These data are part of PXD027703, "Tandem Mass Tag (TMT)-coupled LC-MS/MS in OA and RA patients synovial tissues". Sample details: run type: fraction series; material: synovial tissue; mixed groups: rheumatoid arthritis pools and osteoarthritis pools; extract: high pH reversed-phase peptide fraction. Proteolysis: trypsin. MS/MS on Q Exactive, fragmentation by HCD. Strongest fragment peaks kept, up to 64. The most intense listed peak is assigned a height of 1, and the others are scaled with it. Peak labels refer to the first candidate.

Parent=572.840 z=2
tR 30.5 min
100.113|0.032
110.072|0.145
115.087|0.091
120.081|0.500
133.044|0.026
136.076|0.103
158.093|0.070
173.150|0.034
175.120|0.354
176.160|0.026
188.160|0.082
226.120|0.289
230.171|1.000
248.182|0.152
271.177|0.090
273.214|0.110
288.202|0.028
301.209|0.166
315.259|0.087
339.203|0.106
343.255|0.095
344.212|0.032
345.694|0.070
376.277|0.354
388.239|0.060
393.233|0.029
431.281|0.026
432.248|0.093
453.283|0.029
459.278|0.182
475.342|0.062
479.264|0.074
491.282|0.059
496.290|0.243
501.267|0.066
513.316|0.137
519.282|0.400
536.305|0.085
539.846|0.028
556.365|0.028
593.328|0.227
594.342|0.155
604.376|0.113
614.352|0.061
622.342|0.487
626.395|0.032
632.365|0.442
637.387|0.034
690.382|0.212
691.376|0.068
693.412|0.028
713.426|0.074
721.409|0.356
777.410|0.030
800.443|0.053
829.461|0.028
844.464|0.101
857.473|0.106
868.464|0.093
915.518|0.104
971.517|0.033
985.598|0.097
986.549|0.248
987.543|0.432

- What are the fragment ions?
  175.120 [y1] | 288.202 [y2] | 513.316 [y4] | 626.395 [y5] | 713.426 [y6] | 844.464 [y7] | 301.209 [b1] | 432.248 [b2] | 519.282 [b3] | 632.365 [b4] | 857.473 [b6] | 158.093 [y1-NH3] | 271.177 [y2-NH3] | 496.290 [y4-NH3] | 501.267 [b3-H2O] | 614.352 [b4-H2O] | 273.214 [a1] | 491.282 [a3] | 339.203 [int. IPQ] | 230.171 [cleaved tag]

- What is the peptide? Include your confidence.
  * [TMT6plex]-AMSIPQIR [99%]